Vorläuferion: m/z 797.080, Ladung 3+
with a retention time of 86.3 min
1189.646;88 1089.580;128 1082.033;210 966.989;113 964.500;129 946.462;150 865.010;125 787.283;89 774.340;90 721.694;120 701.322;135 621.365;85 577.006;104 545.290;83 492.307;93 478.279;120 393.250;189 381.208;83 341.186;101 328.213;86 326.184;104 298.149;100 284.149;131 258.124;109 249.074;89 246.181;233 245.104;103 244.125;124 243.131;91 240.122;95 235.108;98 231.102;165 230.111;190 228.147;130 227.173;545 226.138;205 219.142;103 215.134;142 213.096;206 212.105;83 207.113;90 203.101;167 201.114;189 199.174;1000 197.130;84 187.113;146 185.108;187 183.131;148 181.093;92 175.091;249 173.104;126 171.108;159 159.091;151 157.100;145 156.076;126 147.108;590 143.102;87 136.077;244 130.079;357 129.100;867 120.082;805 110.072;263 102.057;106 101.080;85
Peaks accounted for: 120.08 = imm F; 159.09 = imm W; 197.13 = y3²⁺; 227.17 = b2; 246.18 = y2; 393.25 = y3; 621.37 = y5; 721.69 = y18³⁺; 964.50 = y8; 966.99 = y16²⁺; 1082.03 = y18²⁺; 1189.65 = y10
ID: ILTEGEKWENPKDLDEVFVK [90%]
Chemical formula: C109H169N25O35
Theoretical neutral mass: 2388.2213 Da
Matched intensity: 23%
Bond coverage: 7 of 19
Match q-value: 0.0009

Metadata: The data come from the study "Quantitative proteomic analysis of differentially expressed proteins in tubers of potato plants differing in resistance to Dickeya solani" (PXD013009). The sample originates from Solanum tuberosum. Experimental condition: material: tuber tissue. The digesting enzyme was trypsin. Instrument = Q Exactive.